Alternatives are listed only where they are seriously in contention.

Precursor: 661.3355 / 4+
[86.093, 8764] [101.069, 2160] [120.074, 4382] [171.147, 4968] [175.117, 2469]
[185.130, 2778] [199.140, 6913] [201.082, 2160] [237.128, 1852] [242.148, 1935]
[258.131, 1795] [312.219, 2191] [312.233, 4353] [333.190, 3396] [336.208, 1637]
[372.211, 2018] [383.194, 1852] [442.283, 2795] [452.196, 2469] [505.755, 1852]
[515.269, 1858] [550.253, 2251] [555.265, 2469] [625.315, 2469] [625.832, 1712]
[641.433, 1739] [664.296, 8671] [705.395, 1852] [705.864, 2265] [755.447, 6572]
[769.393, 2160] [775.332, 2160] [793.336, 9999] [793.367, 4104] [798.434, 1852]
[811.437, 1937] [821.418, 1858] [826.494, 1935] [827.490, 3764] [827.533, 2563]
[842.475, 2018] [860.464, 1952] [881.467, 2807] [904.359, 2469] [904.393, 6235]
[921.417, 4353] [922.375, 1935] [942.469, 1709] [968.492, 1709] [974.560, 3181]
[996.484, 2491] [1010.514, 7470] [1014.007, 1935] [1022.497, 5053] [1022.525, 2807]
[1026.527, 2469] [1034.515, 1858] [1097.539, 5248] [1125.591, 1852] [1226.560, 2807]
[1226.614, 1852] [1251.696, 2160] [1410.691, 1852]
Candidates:
- VVLATDPDADRLAAAELQENGC[Carbamidomethyl]WK (prob. 90%)
Modified residues: carbamidomethylation on C22
Chemical formula: C113H180N32O39S
Mass error: +12.2 ppm
Bonds covered: 6 of 23
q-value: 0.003
Protein: Glucose 1,6-bisphosphate synthase (PGM2L1, Q6PCE3)
Protein positions: 327-350
Marked peaks:
550.253  y4
664.296  y5
793.336  y6
1022.497  y18(2+)
312.233  b3
811.437  b8
775.332  y6-H2O
452.196  y7-H2O(2+)

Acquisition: Sample organism: Homo sapiens. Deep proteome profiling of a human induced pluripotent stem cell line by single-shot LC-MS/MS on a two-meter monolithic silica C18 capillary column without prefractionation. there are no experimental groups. The sample: strain: 414C2 induced pluripotent stem cell line; material: cells. Cleavage enzyme: trypsin. Acquired on TripleTOF 5600.